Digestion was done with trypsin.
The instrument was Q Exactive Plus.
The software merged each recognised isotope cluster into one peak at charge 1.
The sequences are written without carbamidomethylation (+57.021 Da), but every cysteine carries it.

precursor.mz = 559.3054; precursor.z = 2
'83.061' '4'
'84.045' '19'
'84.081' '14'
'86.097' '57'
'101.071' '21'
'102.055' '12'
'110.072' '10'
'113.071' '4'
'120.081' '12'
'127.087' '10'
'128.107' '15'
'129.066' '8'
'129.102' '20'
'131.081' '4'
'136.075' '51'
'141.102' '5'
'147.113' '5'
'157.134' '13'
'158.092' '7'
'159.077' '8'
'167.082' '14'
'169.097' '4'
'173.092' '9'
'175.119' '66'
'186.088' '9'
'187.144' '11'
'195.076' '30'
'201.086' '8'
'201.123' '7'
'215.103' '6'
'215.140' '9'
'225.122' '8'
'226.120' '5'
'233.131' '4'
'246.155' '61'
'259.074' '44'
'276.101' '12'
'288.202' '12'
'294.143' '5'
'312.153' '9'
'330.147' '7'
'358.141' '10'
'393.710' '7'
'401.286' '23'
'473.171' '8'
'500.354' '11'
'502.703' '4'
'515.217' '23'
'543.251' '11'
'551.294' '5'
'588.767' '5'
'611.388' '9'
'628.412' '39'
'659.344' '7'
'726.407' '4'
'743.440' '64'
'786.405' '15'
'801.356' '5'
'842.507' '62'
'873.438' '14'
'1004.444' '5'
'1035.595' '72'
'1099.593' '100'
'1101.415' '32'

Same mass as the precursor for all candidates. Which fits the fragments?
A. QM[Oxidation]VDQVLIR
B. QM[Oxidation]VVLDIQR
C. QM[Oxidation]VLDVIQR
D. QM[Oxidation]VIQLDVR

The answer is A.

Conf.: confident, 99%
Identified fragments: {"175.12": "y1 +R", "288.20": "y2 +I", "401.29": "y3 +L", "500.35": "y4 +V", "628.41": "y5 +Q", "743.44": "y6 +D", "842.51": "y7 +V", "276.10": "b2 +QM[Oxidation]", "158.09": "y1-NH3", "611.39": "y5-NH3", "726.41": "y6-NH3", "259.07": "b2-NH3", "358.14": "b3-NH3", "473.17": "b4-NH3", "101.07": "a1", "84.05": "Imm-Q-NH3", "86.10": "Imm-L/I"}